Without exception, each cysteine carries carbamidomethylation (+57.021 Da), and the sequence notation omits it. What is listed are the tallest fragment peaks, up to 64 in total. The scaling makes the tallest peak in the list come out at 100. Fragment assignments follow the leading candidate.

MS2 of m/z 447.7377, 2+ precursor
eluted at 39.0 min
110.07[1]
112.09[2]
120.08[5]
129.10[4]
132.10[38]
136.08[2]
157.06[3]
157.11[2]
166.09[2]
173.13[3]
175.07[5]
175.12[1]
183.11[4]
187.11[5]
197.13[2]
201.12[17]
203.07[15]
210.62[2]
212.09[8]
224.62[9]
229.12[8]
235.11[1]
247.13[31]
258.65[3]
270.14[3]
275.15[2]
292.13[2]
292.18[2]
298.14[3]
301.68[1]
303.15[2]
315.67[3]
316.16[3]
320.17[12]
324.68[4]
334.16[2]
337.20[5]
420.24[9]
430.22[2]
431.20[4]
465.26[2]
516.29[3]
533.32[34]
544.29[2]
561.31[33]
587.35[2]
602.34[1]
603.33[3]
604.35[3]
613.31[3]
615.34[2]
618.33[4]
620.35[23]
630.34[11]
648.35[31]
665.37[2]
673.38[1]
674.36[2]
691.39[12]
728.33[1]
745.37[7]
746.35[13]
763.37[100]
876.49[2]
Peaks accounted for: 132.10: y1 +L, 247.13: y2 +D, 334.16: y3 +S, 320.17: b2 +RY, 561.31: b4 +QL, 648.35: b5 +S, 324.68: b5^2, 763.37: b6 +D, 229.12: y2-18, 303.15: b2-17, 430.22: b3-18, 431.20: b3-17, 544.29: b4-17, 630.34: b5-18, 315.67: b5-18^2, 745.37: b6-18, 746.35: b6-17, 292.18: a2, 420.24: a3, 533.32: a4, 620.35: a5, 173.13: internal LS-28, 175.07: internal SD-28, 183.11: internal LS-18, 201.12: internal LS, 203.07: internal SD, 292.13: internal YQ, 112.09: imm. R-17, 136.08: imm. Y
ID: RYQLSDL - confident
Modifications: none
Formula: C39H63N11O13
Theoretical neutral mass: 893.4607 Da
Error: +0.2 ppm
Protein's organism: Homo sapiens
Measured neutral mass: 893.461 Da
Order taken from the database: R1-Y2, Q3-L4

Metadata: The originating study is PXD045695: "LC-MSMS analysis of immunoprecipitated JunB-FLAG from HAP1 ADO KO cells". The sample under study is from Homo sapiens. The study asks whether N-terminal cysteine proteins are acetylated by NatA or oxidised by the oxygen-sensing enzyme ADO. Here, FLAG-tagged JunB was immunoprecipitated from ADO knockout HAP1 cells treated with control siRNA or siRNA against NAA10 or NAA20, with two biological replicates each. The JunB N-terminal acetylation status was then determined by LC-MS/MS. Sample details: strain: HAP1; material: cells; genotype: ADO knockout, transfected with JUNB-FLAG plasmid; health: chronic myelogenous leukemia derived cell line; treatment: non-targeting control siRNA; dose: 25 nM siRNA; medium: IMDM; extract: JUNB-FLAG immunoprecipitation (Flag-Trap), Arg-C digest. Recorded with HCD fragmentation (instrument: Orbitrap Eclipse).